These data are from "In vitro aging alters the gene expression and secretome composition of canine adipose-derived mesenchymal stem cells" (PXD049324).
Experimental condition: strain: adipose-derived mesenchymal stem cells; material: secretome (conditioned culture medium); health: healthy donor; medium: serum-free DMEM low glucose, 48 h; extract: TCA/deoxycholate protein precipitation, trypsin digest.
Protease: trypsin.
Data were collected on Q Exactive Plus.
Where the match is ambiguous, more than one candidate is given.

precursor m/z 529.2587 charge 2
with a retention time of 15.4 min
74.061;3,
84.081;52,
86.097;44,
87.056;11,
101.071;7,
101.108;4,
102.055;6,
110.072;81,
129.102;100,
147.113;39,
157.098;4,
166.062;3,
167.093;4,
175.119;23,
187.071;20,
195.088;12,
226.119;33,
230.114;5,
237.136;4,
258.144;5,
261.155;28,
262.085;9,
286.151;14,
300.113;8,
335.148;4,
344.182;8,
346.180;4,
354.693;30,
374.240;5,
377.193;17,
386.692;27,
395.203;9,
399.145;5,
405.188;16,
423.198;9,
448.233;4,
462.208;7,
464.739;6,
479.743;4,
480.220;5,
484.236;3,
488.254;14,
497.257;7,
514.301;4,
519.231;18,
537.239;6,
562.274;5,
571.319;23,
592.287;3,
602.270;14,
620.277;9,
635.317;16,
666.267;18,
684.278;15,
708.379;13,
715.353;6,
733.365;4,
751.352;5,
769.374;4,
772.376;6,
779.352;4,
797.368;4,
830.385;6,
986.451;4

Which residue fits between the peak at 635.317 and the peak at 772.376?
Peak-to-peak difference 137.059; matches histidine (H), residue mass 137.059.

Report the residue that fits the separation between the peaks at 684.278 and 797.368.
The interval measures 113.090 and matches leucine or isoleucine (L/I), residue mass 113.084.

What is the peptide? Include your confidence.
{"EGVHGGM[Oxidation]INK": "very strong, 99%"}

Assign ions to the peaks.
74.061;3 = unassigned,
84.081;52 = Imm-K-NH3,
86.097;44 = Imm-L/I,
87.056;11 = Imm-N,
101.071;7 = unassigned,
101.108;4 = Imm-K,
102.055;6 = a1,
110.072;81 = Imm-H,
129.102;100 = y1-H2O,
147.113;39 = y1,
157.098;4 = GV internal,
166.062;3 = unassigned,
167.093;4 = HG-CO internal,
175.119;23 = unassigned,
187.071;20 = b2,
195.088;12 = HG internal,
226.119;33 = unassigned,
230.114;5 = unassigned,
237.136;4 = VH internal,
258.144;5 = a3,
261.155;28 = y2,
262.085;9 = GGM[Oxidation] internal,
286.151;14 = unassigned,
300.113;8 = unassigned,
335.148;4 = unassigned,
344.182;8 = unassigned,
346.180;4 = unassigned,
354.693;30 = y7-CH4SO^2,
374.240;5 = y3,
377.193;17 = unassigned,
386.692;27 = y7^2,
395.203;9 = a4,
399.145;5 = HGGM[Oxidation] internal,
405.188;16 = b4-H2O,
423.198;9 = b4,
448.233;4 = unassigned,
462.208;7 = b5-H2O,
464.739;6 = y9^2,
479.743;4 = unassigned,
480.220;5 = b5,
484.236;3 = unassigned,
488.254;14 = unassigned,
497.257;7 = parent-CH4SO^2,
514.301;4 = y5-CH4SO,
519.231;18 = b6-H2O,
537.239;6 = b6,
562.274;5 = unassigned,
571.319;23 = y6-CH4SO,
592.287;3 = unassigned,
602.270;14 = unassigned,
620.277;9 = b7-CH4SO,
635.317;16 = y6,
666.267;18 = b7-H2O,
684.278;15 = b7,
708.379;13 = y7-CH4SO,
715.353;6 = unassigned,
733.365;4 = b8-CH4SO,
751.352;5 = unassigned,
769.374;4 = unassigned,
772.376;6 = y7,
779.352;4 = b8-H2O,
797.368;4 = b8,
830.385;6 = unassigned,
986.451;4 = unassigned

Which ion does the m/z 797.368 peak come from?
The ion at m/z 797.368 is b8, corresponding to the first 8 residues (EGVHGGMI), charge 1+.

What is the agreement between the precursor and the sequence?
From the calculated m/z, 529.2584, an error of +0.6 ppm follows.